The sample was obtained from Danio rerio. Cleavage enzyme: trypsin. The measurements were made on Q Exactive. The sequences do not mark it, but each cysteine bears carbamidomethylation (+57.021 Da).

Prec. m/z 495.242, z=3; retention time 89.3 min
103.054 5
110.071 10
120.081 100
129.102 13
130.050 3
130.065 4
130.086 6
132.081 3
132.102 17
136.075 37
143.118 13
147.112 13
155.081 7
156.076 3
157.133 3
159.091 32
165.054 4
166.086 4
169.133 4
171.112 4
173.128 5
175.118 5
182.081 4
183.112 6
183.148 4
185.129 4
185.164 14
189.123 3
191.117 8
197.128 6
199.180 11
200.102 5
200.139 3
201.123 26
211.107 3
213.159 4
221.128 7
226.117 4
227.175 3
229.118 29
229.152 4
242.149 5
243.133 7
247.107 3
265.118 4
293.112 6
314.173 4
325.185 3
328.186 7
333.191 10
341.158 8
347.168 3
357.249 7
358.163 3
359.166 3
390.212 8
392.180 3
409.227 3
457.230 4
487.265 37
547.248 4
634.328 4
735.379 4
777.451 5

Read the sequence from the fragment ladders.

Converting the precursor at m/z 495.242 (3+) to neutral mass gives 1482.704 Da.

y series, read from the C-terminus, beginning at water plus a proton (19.018):
y1 147.112: +128.094 = K
y2 333.191: +186.079 = W
y3 390.212: +57.021 = G
y4 487.265: +97.053 = P
y5 634.328: +147.063 = F
y6 735.379: +101.051 = T
Last y ion to MH+: 748.33 = residues left unassigned

From a start of one proton (1.007), the b ions read from the N-terminal end:
b2 229.118: +228.111 = a gap that could be D + L/I, or E + V, or M + P
b3 328.186: +99.068 = V
b4 457.230: +129.044 = E

From b 457.230, y 735.379 and the neutral mass: 292.11 = a gap that could be E + Y

From these steps alone: <228.111>VE<292.11>TFPGWK.

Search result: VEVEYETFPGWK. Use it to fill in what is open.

VE weighs 228.111, for the gap of 228.111.
YE weighs 292.106, for the gap of 292.11.
Its calculated mass is 1482.703 Da, and the precursor gives 1482.704.

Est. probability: 99%
Explained peaks:
120.081  F immonium
129.102  y1-H2O+
130.086  y1-NH3+
136.075  Y immonium
147.112  y1+
155.081  internal PG
159.091  W immonium
201.123  a2+
211.107  b2-H2O+
229.118  b2+
265.118  internal EY-CO
293.112  internal EY
328.186  b3+
333.191  y2+
341.158  internal PGW
358.163  internal EVE
390.212  y3+
392.180  internal VEY
457.230  b4+
487.265  y4+
634.328  y5+
735.379  y6+